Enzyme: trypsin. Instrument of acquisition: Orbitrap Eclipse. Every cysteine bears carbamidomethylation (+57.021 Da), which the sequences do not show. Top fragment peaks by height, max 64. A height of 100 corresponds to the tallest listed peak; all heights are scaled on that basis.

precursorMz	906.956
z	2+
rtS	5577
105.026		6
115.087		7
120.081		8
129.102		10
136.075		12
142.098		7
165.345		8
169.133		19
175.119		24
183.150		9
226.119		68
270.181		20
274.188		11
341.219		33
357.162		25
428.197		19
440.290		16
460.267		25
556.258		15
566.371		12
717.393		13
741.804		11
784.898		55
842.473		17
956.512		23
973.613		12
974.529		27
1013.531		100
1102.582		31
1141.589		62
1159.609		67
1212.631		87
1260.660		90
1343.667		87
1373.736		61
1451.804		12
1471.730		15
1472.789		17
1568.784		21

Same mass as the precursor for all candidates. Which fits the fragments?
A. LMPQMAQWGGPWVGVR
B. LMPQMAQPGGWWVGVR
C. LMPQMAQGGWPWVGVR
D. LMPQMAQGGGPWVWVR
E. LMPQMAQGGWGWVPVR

D - LMPQMAQGGGPWVWVR.

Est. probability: 99%
Peak labels: y9 at 1013.53 | y12 at 1343.67 | y11 at 1212.63 | PQ internal at 226.12 | y10 at 1141.59 | y14++ at 784.90 | y3 at 460.27 | MPQ internal at 357.16 | y1 at 175.12 | y8 at 956.51 | y14 at 1568.78 | PQMA internal at 428.20 | y6 at 842.47 | PQMAQ internal at 556.26 | y13 at 1471.73 | y2 at 274.19